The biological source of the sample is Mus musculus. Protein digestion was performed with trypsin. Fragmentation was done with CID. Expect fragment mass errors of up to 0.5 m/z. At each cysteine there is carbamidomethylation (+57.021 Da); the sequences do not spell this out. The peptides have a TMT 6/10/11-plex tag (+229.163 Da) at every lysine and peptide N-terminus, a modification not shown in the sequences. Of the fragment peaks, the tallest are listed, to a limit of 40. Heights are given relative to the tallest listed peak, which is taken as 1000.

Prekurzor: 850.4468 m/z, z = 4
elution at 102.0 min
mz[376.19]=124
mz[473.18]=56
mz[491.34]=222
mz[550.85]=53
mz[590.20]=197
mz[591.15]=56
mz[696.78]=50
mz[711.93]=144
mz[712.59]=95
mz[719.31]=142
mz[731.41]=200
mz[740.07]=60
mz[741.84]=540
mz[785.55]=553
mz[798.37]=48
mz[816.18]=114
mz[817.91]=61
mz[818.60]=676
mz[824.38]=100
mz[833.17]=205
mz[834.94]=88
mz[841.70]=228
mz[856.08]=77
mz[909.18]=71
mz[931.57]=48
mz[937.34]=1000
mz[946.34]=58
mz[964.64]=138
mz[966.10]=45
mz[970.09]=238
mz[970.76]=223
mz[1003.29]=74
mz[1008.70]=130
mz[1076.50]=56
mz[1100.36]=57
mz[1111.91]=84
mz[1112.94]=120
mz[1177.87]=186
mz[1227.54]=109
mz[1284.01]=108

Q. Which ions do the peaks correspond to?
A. [(376.19, "y1"), (491.34, "y2"), (590.20, "y3"), (719.31, "y4"), (833.17, "y5"), (946.34, "y6"), (696.78, "b11++"), (909.18, "b14++"), (1003.29, "b16++"), (1076.50, "b17++"), (1111.91, "b18++"), (1177.87, "b19++"), (1227.54, "b20++"), (1284.01, "b21++"), (473.18, "y2-H2O"), (741.84, "y11++ or b18+++"), (591.15, "y3 M+1")]

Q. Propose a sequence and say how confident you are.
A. IAPRPPNSAQMYNFTSFAMVLNEVDK
Probability: 0.99
Next best: none

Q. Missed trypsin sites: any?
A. No missed cleavages.

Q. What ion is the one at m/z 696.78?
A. m/z 696.78: b11++, the first 11 residues (IAPRPPNSAQM), charge 2+.

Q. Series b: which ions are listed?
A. b11, b14, b16, b17, b18, b19, b20 and b21.